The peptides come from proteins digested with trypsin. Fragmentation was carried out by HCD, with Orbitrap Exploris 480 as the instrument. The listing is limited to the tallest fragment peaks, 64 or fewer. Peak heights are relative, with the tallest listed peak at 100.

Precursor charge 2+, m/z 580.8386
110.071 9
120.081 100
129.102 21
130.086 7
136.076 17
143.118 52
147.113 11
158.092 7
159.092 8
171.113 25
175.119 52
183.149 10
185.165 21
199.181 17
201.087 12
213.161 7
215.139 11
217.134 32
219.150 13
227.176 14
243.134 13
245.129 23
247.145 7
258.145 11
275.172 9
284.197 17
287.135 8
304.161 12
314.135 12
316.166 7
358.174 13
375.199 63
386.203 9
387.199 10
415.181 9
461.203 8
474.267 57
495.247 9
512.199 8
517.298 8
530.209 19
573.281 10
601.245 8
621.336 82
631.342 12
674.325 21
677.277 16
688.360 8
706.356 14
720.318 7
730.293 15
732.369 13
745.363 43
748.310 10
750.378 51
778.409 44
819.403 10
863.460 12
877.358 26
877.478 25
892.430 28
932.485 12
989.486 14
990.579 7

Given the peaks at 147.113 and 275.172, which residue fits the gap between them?
That is a gap of 128.059, so it matches glutamine (Q) (residue mass 128.059).

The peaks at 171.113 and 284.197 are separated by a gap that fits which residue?
The difference is 113.084, which corresponds to leucine or isoleucine (L/I), residue mass 113.084.

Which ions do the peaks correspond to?
m/z 147.11: y1 +K
m/z 275.17: y2 +Q
m/z 517.30: y4 +LE
m/z 631.34: y5 +N
m/z 778.41: y6 +F
m/z 877.48: y7 +V
m/z 171.11: b2 +GI
m/z 284.20: b3 +I
m/z 129.10: y1-H2O
m/z 130.09: y1-NH3
m/z 258.15: y2-NH3
m/z 386.20: y3-H2O
m/z 143.12: a2
m/z 120.08: imm(F)

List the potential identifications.
1) GIIVFNLEQK	secure, 99%
Probable co-eluting peptide: FPTDTDAELEFVAER, 3+, precursor 580.61. Ions: y1 175.12, b2 245.13, y2 304.16, y3 375.20, b4 461.20, y4 474.27, y5 621.34, b6 677.28, b7 748.31, y6 750.38, y7 863.46, b8 877.36